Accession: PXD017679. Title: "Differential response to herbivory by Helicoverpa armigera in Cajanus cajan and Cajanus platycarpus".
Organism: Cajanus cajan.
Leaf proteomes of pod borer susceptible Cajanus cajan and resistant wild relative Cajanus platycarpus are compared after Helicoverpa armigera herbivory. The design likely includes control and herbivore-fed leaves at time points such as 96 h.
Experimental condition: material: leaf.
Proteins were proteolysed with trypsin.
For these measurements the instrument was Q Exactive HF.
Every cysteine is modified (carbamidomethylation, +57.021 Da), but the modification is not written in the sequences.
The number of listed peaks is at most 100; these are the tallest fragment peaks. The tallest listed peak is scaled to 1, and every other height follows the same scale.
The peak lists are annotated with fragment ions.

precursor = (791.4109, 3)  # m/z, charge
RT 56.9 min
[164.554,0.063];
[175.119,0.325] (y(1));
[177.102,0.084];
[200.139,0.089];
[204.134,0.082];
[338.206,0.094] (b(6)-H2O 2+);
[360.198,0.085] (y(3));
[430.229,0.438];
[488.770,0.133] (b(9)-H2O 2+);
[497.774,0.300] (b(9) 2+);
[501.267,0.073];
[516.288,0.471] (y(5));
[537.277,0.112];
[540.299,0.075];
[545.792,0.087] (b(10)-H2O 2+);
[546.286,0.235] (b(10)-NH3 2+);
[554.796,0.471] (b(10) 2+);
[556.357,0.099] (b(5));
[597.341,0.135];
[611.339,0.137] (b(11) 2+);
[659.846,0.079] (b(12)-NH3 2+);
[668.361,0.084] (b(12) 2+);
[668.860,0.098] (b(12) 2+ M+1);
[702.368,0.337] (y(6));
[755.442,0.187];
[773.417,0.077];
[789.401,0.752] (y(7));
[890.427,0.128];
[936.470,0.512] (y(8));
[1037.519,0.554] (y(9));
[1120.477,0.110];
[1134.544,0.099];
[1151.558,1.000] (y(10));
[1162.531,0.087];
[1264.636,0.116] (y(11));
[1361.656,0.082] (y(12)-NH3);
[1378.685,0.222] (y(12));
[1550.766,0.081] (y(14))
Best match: RLTGKHETANINTFSWGVANR (99%)
Modifications: none
Calculated monoisotopic mass: 2371.2145 Da
Explained intensity: 78%
Source protein: Glutamine synthetase (KK1_005408, A0A151U0G8)
Residues: 351-371
Protein's organism: Cajanus cajan
Residues whose order the peaks leave open: R1-K5, H6-E7, T8-A9, G17-V18, A19-N20